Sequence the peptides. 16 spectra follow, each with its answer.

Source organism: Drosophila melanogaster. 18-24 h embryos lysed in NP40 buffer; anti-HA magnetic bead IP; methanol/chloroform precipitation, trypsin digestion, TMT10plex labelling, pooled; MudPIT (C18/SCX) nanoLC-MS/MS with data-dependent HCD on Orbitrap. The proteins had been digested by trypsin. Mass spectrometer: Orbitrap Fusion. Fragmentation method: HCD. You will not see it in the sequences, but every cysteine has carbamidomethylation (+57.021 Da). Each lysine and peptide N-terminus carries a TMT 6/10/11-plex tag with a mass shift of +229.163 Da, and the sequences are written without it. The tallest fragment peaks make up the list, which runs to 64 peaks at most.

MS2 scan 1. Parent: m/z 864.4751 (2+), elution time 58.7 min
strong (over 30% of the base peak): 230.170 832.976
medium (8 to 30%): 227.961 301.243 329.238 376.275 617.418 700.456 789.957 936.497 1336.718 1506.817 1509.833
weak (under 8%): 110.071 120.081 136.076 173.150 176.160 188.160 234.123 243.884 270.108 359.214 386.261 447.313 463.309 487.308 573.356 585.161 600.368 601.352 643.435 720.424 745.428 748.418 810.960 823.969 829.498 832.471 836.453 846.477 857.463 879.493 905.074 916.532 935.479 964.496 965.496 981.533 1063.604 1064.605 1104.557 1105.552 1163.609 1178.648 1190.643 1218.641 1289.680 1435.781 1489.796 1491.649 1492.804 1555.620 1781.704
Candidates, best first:
* VGTNFSEM(ox)GLAK | near certain
Theoretical neutral mass: 1726.9330 Da
Peaks accounted for: whole tag at 230.170 | y(1) at 376.275 | b(1) at 329.238 | y(5)-CH4SO at 700.456 | y(4) at 617.418 | a(1) at 301.243 | a(7) at 936.497 | y(2) at 447.313 | b(4) at 601.352 | b(5) at 748.418 | a(4) at 573.356 | a(5) at 720.424 | b(2) at 386.261 | y(7)-CH4SO at 916.532 | precursor-CH4SO++ at 832.471 | b(7) at 964.496 | b(3) at 487.308 | b(9)-CH4SO iso1 at 1105.552 | immonium F at 120.081 | b(9)-CH4SO at 1104.557 | y(6)-CH4SO at 829.498 | y(8)-CH4SO at 1063.604

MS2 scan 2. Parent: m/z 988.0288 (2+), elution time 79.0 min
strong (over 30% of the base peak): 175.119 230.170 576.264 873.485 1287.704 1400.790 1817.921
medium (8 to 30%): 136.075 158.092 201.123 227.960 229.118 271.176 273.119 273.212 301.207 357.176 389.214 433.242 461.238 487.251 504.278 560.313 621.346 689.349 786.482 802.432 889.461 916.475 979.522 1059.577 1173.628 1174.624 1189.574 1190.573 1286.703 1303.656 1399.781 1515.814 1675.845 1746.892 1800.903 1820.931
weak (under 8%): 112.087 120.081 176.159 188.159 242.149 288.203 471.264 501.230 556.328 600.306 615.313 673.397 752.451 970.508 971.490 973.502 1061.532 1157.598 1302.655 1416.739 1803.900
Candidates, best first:
* ACDILNGSELLGSQLR | near certain
Theoretical neutral mass: 1974.0407 Da
Peaks accounted for: y(1) at 175.119 | b(3) at 576.264 | whole tag at 230.170 | b(4) at 689.349 | b(5) at 802.432 | b(1) at 301.207 | a(1) at 273.212 | b(9) iso1 at 1190.573 | y(13) at 1399.781 | y(1)-NH3 at 158.092 | y(7) at 786.482 | y(11) at 1173.628 | internal-DI at 229.118 | b(9) at 1189.574 | b(2) at 461.238 | y(5) at 560.313 | precursor-NH3++ at 979.522 | internal-GSQ at 273.119 | b(10) iso1 at 1303.656 | b(6) at 916.475 | y(12) at 1286.703 | a(2) at 433.242 | y(10) at 1059.577 | internal-DI-CO at 201.123 | y(2)-NH3 at 271.176 | b(10) at 1302.655 | immonium R-NH3 at 112.087 | y(2) at 288.203 | b(7) at 973.502 | internal-QL at 242.149 | y(6) at 673.397

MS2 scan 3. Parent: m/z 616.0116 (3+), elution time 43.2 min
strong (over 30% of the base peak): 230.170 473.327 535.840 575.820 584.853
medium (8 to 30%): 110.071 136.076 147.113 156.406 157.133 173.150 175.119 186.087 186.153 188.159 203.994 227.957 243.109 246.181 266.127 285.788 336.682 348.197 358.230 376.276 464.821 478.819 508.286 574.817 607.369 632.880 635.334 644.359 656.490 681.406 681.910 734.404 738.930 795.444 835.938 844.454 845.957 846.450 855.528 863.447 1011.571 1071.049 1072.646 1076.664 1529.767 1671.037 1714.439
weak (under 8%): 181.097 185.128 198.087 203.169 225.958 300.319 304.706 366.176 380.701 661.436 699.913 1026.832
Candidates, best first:
* YQNVEQPERPK | very likely
Theoretical neutral mass: 1845.0150 Da
Peaks accounted for: whole tag at 230.170 | y(2) at 473.327 | b(3) at 635.334 | y(1) at 376.276 | b(5) at 863.447 | immonium Y at 136.076 | b(4) at 734.404 | y(5) at 855.528

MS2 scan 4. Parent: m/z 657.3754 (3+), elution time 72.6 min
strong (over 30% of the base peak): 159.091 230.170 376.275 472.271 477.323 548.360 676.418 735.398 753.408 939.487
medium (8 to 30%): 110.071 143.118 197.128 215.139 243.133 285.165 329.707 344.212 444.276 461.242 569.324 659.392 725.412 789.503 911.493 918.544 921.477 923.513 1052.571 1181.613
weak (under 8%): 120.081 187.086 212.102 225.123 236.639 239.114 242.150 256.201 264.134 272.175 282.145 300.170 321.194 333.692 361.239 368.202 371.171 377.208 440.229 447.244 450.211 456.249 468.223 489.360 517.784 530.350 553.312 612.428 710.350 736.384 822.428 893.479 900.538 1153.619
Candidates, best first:
* NQPPSWLELQATK | near certain
Theoretical neutral mass: 1969.1039 Da
Peaks accounted for: b(2) at 472.271 | y(3) at 548.360 | immonium W at 159.091 | y(2) at 477.323 | b(5) at 753.408 | b(6) at 939.487 | y(1) at 376.275 | y(4) at 676.418 | whole tag at 230.170 | b(5)-H2O at 735.398 | a(6) at 911.493 | y(4)-NH3 at 659.392 | b(8) at 1181.613 | y(5) at 789.503 | b(1) at 344.212 | b(7) at 1052.571 | a(2) at 444.276 | internal-LE at 243.133 | b(3) at 569.324 | y(6) at 918.544 | internal-LE-CO at 215.139 | a(5) at 725.412 | y(4)-H2O++ at 329.707 | b(6)-H2O at 921.477 | y(3)-H2O at 530.350 | internal-LE-H2O at 225.123 | internal-LQ at 242.150 | internal-PPSW at 468.223 | internal-PPSWLE at 710.350 | internal-WL-CO at 272.175 | y(6)-H2O at 900.538 | internal-WL at 300.170 | a(8) at 1153.619 | internal-PPS-H2O at 264.134 | b(5)-NH3 at 736.384 | internal-PSW at 371.171 | internal-PPS at 282.145

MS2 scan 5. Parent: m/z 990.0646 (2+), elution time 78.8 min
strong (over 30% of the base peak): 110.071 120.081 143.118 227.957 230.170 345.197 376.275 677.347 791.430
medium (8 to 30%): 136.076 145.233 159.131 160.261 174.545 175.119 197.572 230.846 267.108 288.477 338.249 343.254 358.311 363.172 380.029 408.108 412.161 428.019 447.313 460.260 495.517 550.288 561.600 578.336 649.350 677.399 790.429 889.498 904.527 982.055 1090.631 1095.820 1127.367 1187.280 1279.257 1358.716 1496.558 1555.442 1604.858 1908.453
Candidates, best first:
* DFGQIVSVNIVSDK | near certain
Theoretical neutral mass: 1978.1141 Da
Peaks accounted for: whole tag at 230.170 | y(1) at 376.275 | b(4) at 677.347 | immonium F at 120.081 | b(1) at 345.197 | y(4) at 677.399 | y(6) at 904.527 | b(5) at 790.429 | y(3) at 578.336 | a(4) at 649.350 | y(8) at 1090.631 | b(6) at 889.498

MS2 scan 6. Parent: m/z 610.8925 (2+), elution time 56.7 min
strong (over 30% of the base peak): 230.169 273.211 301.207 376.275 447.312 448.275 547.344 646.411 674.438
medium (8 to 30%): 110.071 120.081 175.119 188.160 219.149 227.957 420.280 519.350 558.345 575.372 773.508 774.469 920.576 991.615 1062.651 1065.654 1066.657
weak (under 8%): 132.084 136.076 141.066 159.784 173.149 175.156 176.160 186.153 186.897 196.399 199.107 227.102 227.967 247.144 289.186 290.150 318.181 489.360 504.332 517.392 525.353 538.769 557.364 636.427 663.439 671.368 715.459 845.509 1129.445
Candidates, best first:
* AFVVQAK | near certain
Theoretical neutral mass: 1219.7694 Da
Peaks accounted for: whole tag at 230.169 | b(2) at 448.275 | b(1) at 301.207 | b(3) at 547.344 | y(1) at 376.275 | b(4) at 646.411 | y(4) at 674.438 | y(2) at 447.312 | a(1) at 273.211 | b(5) at 774.469 | y(3) at 575.372 | y(6) at 920.576 | a(2) at 420.280 | immonium F at 120.081 | y(5) at 773.508 | a(3) at 519.350 | y(3)-NH3 at 558.345 | internal-FV-CO at 219.149 | b(6) at 845.509 | internal-FV at 247.144 | y(3)-H2O at 557.364

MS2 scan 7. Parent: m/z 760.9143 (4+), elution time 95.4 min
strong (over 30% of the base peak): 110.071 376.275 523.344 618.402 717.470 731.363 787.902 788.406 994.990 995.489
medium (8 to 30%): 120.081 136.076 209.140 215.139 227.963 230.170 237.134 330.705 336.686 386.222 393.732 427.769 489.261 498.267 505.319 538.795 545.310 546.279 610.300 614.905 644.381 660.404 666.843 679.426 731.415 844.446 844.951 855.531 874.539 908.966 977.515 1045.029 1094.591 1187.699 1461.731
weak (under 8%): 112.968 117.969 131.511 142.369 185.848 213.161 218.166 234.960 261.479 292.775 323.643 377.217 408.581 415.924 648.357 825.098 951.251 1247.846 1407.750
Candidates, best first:
* YRPQNSDELELLEGDVVHVLEK | near certain
Theoretical neutral mass: 3039.6283 Da
Peaks accounted for: immonium H at 110.071 | b(10)++ at 731.363 | b(15)++ iso1 at 995.489 | y(3) at 618.402 | b(11)++ iso1 at 788.406 | b(11)++ at 787.902 | b(15)++ at 994.990 | y(4) at 717.470 | y(1) at 376.275 | whole tag at 230.170 | y(2) at 505.319 | immonium Y at 136.076 | b(13)++ at 908.966 | b(8)++ at 610.300 | b(12)++ iso1 at 844.951 | b(9)++ at 666.843 | y(5)++ at 427.769 | b(12)++ at 844.446 | internal-VH at 237.134 | internal-VH-CO at 209.140 | b(10) at 1461.731 | internal-VL at 213.161

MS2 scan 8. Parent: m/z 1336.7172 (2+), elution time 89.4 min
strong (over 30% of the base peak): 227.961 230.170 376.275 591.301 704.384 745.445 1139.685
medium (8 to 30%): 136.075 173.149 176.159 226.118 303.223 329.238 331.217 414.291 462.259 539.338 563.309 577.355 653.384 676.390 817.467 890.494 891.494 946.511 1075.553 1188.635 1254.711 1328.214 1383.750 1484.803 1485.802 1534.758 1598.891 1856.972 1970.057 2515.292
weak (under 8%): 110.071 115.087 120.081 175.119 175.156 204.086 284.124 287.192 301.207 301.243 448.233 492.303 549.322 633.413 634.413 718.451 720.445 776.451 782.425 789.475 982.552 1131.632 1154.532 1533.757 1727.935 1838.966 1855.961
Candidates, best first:
* TMELIEELTEDKENYK | near certain
Theoretical neutral mass: 2671.4235 Da
Peaks accounted for: whole tag at 230.170 | b(3) at 591.301 | b(4) at 704.384 | y(1) at 376.275 | y(5) at 1139.685 | b(7) at 1075.553 | precursor-NH3++ at 1328.214 | b(6) at 946.511 | b(5) at 817.467 | b(1) at 331.217 | y(2) at 539.338 | b(2) at 462.259 | y(11) iso1 at 1856.972 | y(8) iso1 at 1485.802 | y(6) at 1254.711 | b(8) at 1188.635 | y(3) at 653.384 | b(11) iso1 at 1534.758 | y(8) at 1484.803 | a(1) at 303.223 | a(4) at 676.390 | immonium Y at 136.075 | y(7) at 1383.750 | a(3) at 563.309 | y(4) at 782.425 | y(11) at 1855.961 | a(5) at 789.475 | b(11) at 1533.757

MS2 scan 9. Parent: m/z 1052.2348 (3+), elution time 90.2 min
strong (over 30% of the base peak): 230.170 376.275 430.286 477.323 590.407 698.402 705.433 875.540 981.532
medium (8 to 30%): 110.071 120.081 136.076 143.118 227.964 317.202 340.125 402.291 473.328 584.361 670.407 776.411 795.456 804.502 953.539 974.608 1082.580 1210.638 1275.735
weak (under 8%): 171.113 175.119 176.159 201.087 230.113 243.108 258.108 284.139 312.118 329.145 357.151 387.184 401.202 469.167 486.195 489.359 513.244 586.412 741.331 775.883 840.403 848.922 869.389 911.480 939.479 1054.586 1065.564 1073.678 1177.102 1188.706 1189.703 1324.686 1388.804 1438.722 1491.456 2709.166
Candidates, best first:
* SLPGNPWTQNNQEAISDVVAVDLTK | near certain
Theoretical neutral mass: 3153.6712 Da
Peaks accounted for: b(5) at 698.402 | whole tag at 230.170 | b(2) at 430.286 | y(1) at 376.275 | y(3) at 590.407 | y(4) at 705.433 | y(2) at 477.323 | y(6) at 875.540 | b(7) at 981.532 | y(5) at 804.502 | y(7) at 974.608 | a(5) at 670.407 | y(10) at 1275.735 | b(1) at 317.202 | b(8) at 1082.580 | a(2) at 402.291 | a(7) at 953.539 | b(6) at 795.456 | b(4) at 584.361 | internal-VA-CO at 143.118 | b(9) at 1210.638 | y(8) at 1073.678 | internal-PWTQ at 513.244 | internal-QEA at 329.145 | internal-QN at 243.108 | internal-NNQE at 486.195 | y(9) iso1 at 1189.703 | a(8) at 1054.586 | y(9) at 1188.706 | b(11) at 1438.722 | internal-EAIS at 401.202 | internal-QE at 258.108 | internal-PWTQNN at 741.331 | internal-AISD at 387.184 | internal-QNN at 357.151 | internal-TQ at 230.113 | b(10) at 1324.686 | internal-EA at 201.087 | internal-VA at 171.113 | b(8)-NH3 at 1065.564 | internal-PW at 284.139

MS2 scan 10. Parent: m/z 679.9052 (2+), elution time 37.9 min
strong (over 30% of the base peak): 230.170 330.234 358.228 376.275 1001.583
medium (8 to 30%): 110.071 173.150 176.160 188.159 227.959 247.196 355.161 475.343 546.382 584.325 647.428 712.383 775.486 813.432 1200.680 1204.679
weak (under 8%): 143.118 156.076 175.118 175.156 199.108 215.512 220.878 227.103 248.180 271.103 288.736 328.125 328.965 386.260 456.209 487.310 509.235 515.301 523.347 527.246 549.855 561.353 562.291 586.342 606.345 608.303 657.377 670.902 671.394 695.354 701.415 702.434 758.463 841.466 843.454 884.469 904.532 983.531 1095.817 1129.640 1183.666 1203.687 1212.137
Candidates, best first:
* QPEQTAVK | near certain
Theoretical neutral mass: 1357.7971 Da
Peaks accounted for: whole tag at 230.170 | b(1) at 358.228 | y(7) at 1001.583 | y(1) at 376.275 | a(1) at 330.234 | y(4) at 647.428 | y(2) at 475.343 | y(3) at 546.382 | y(5) at 775.486 | internal-PEQ at 355.161 | b(3) at 584.325 | b(5) at 813.432 | b(4) at 712.383 | internal-PEQTA at 527.246 | b(6) at 884.469 | internal-PE at 227.103 | b(7) at 983.531 | y(6) at 904.532 | b(4)-NH3 at 695.354 | precursor-NH3++ at 671.394 | y(5)-NH3 at 758.463 | internal-PE-CO at 199.108 | precursor-H2O++ at 670.902 | internal-PEQT at 456.209

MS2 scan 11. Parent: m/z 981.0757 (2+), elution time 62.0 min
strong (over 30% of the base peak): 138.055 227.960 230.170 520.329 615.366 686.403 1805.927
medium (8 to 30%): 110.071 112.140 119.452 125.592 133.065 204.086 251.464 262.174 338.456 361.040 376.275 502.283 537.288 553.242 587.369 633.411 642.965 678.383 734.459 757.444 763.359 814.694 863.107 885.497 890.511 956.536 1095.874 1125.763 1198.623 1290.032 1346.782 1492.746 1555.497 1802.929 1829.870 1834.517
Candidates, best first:
* GTNIAAQATAVTISGK | near certain
Theoretical neutral mass: 1960.1359 Da
Peaks accounted for: whole tag at 230.170 | b(4) at 615.366 | y(3) at 520.329 | b(5) at 686.403 | y(1) at 376.275 | b(3) at 502.283 | y(5) at 734.459 | y(4) at 633.411 | a(4) at 587.369 | b(7) at 885.497 | b(8) at 956.536 | b(6) at 757.444 | y(12) at 1346.782

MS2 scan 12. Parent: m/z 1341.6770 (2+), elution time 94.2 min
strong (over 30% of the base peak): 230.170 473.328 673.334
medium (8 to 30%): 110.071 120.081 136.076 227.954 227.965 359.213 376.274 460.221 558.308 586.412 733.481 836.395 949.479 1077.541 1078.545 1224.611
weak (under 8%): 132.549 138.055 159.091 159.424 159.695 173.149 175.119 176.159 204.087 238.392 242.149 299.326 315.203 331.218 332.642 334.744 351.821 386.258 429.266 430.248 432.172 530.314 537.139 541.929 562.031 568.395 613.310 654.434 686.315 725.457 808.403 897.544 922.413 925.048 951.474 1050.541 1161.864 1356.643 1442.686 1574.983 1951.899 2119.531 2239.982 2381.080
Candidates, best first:
* EAQDYLQFMSTNEYFLPK | near certain
Theoretical neutral mass: 2681.3453 Da
Peaks accounted for: y(2) at 473.328 | whole tag at 230.170 | b(4) at 673.334 | b(5) at 836.395 | y(1) at 376.274 | b(6) at 949.479 | b(7) iso1 at 1078.545 | b(1) at 359.213 | immonium F at 120.081 | b(7) at 1077.541 | y(3) at 586.412 | b(8) at 1224.611 | immonium Y at 136.076 | b(3) at 558.308 | y(4) at 733.481 | internal-LQ at 242.149 | b(2) at 430.248 | internal-STNE at 432.172 | a(5) at 808.403 | a(3) at 530.314 | a(1) at 331.218 | b(10) at 1442.686

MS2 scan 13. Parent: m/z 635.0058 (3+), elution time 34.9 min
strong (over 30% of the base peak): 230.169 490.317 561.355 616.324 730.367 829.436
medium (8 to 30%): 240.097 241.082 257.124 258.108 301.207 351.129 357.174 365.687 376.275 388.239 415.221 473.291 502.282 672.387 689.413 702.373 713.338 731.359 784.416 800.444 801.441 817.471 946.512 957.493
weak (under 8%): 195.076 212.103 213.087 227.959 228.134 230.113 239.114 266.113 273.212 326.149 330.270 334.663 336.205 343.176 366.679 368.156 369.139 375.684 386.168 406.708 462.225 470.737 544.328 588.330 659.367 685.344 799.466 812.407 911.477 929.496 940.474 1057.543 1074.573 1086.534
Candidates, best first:
* ASNNNVQEQQANK | near certain
Theoretical neutral mass: 1901.9961 Da
Peaks accounted for: b(5) at 730.367 | y(3) at 561.355 | whole tag at 230.169 | b(4) at 616.324 | y(2) at 490.317 | b(6) at 829.436 | y(1) at 376.275 | internal-QE-H2O at 240.097 | y(4) at 689.413 | b(3) at 502.282 | a(6) at 801.441 | b(1) at 301.207 | a(5) at 702.373 | y(4)-NH3 at 672.387 | b(2) at 388.239 | b(5)-NH3 at 713.338 | y(6) at 946.512 | b(7) at 957.493 | internal-QE at 258.108 | internal-VQE at 357.174 | y(5) at 817.471 | y(2)-NH3 at 473.291 | y(5)-NH3 at 800.444 | internal-QQ at 257.124 | b(8) at 1086.534 | a(4) at 588.330 | internal-QEQ-H2O at 368.156 | b(6)-NH3 at 812.407 | y(7)-NH3 at 1057.543 | a(1) at 273.212 | y(7) at 1074.573 | y(3)-NH3 at 544.328 | internal-QEQ at 386.168 | internal-QE-CO at 230.113 | b(7)-NH3 at 940.474 | a(7) at 929.496 | internal-VQ at 228.134

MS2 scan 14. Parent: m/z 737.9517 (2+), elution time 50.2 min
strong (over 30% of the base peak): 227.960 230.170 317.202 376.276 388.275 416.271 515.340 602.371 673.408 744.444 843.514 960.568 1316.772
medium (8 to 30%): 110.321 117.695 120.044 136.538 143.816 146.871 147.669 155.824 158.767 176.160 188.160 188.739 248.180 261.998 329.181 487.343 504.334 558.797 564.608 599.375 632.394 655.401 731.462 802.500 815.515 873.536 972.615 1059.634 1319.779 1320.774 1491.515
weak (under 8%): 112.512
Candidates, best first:
* SVVSAAVQQK | near certain
Theoretical neutral mass: 1473.8921 Da
Peaks accounted for: whole tag at 230.170 | b(6) at 744.444 | b(2) at 416.271 | b(1) at 317.202 | y(1) at 376.276 | b(3) at 515.340 | b(5) at 673.408 | y(7) at 960.568 | b(7) at 843.514 | b(4) at 602.371 | a(2) at 388.275 | y(2) at 504.334 | y(3) at 632.394 | y(5) at 802.500 | y(4) at 731.462 | a(7) at 815.515 | y(8) at 1059.634 | y(6) at 873.536 | internal-VSAA at 329.181 | b(5)-H2O at 655.401 | a(3) at 487.343

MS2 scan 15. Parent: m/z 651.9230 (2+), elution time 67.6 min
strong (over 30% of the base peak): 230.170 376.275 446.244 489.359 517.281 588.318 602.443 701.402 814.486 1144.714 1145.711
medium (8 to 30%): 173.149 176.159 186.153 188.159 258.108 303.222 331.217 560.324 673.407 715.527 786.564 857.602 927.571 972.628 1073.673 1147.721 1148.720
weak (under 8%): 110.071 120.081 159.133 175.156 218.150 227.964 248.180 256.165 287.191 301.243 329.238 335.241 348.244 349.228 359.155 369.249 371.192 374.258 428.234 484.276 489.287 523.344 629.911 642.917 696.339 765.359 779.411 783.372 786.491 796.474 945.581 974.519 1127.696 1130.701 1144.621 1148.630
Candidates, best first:
* TDAALLLK | near certain
Theoretical neutral mass: 1301.8324 Da
Peaks accounted for: whole tag at 230.170 | b(5) at 701.402 | b(4) at 588.318 | b(2) at 446.244 | b(6) at 814.486 | y(1) at 376.275 | y(2) at 489.359 | y(3) at 602.443 | b(3) at 517.281 | y(6) at 857.602 | b(7) at 927.571 | y(4) at 715.527 | b(1) at 331.217 | y(5) at 786.564 | a(5) at 673.407 | a(4) at 560.324 | y(7) at 972.628 | a(1) at 303.222 | internal-DAA at 258.108 | internal-DAAL at 371.192 | precursor-H2O++ at 642.917 | a(6) at 786.491 | a(3) at 489.287 | internal-AAL at 256.165 | b(6)-H2O at 796.474 | internal-AALL at 369.249 | b(2)-H2O at 428.234

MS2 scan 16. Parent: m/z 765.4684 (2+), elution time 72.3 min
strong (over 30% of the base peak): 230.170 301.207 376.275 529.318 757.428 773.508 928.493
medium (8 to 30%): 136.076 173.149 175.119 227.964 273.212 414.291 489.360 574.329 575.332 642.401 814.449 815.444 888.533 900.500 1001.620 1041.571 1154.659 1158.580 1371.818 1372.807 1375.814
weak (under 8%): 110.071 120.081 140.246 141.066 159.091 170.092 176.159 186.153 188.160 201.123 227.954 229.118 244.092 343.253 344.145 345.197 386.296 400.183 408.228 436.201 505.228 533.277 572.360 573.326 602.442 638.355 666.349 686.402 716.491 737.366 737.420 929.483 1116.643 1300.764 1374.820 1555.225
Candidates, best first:
* ALDIDGNLLK | near certain
Theoretical neutral mass: 1528.9230 Da
Peaks accounted for: whole tag at 230.170 | b(3) at 529.318 | y(1) at 376.275 | b(7) at 928.493 | b(5) at 757.428 | y(5) at 773.508 | b(1) at 301.207 | y(7) at 1001.620 | a(1) at 273.212 | y(6) at 888.533 | y(2) at 489.360 | b(8) at 1041.571 | b(2) at 414.291 | a(7) at 900.500 | b(4) at 642.401 | b(9) at 1154.659 | b(6) at 814.449 | a(2) at 386.296 | y(8) at 1116.643 | y(3) at 602.442 | internal-DID at 344.145 | internal-LD-CO at 201.123 | internal-LD at 229.118 | internal-IDGN at 400.183 | y(4) at 716.491